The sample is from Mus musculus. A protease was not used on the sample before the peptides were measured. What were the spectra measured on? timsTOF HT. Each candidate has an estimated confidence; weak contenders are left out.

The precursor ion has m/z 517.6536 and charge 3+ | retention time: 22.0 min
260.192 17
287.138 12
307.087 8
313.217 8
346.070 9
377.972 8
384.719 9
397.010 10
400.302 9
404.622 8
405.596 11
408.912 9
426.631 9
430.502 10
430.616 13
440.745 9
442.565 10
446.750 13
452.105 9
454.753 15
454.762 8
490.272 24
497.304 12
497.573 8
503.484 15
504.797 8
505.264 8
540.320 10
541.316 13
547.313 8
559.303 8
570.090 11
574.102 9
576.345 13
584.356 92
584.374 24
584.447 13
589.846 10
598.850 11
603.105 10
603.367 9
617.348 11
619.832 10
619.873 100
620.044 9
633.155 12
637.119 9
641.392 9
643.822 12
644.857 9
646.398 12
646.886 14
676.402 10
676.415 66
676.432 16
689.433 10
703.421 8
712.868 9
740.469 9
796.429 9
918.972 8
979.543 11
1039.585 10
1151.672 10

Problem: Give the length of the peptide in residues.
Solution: Length: 13 residues.

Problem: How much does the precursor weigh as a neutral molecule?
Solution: Multiplying (m/z − 1.00728) by 3 gives a neutral mass of 1549.939 Da.

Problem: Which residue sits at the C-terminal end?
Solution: K = lysine.

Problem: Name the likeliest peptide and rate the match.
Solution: {"AKLAPWQRQVILK": "confident, 99%"}

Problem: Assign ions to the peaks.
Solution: 260.19: y2, 584.36: y9++, 589.85: b10++, 619.87: y10++, 646.40: b11++, 676.42: y11++, 740.47: y12++